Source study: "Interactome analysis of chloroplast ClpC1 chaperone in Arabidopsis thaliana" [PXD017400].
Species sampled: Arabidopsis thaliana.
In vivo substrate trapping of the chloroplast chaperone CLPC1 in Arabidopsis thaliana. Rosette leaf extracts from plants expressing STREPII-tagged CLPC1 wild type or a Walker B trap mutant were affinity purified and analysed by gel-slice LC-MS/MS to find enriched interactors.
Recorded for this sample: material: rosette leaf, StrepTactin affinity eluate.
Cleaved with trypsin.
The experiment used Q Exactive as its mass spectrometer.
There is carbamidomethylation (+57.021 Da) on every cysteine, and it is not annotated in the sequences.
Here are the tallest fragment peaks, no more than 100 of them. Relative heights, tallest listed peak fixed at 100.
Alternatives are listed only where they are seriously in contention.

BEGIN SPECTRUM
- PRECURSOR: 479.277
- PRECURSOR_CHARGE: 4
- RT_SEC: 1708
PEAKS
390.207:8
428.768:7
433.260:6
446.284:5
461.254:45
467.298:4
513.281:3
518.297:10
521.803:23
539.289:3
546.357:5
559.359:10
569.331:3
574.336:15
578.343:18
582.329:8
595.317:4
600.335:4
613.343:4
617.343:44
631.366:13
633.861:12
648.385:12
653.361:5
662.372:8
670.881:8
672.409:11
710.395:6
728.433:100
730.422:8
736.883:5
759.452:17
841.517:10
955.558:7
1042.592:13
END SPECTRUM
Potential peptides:
1) KGFGALGQLSNIPLKQDK: very high, 99%
Modifications: none
Monoisotopic mass: 1913.0734 Da
Backbone bonds with an ion: 9 of 17
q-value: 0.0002
Order not fixed by the main ion series: K1-A5, P13-L14, K15-K18
Fragment matches:
mz,ion
433.260,a5
461.254,b5
467.298,internal PLKQ
513.281,y9-NH3++
518.297,y4
521.803,y9++
569.331,y10-H2O++
574.336,b6
578.343,y10++
582.329,internal PLKQD
613.343,b7-H2O
631.366,b7
633.861,y11-NH3++
662.372,y12-NH3++
670.881,y12++
728.433,y6
841.517,y7
955.558,y8
1042.592,y9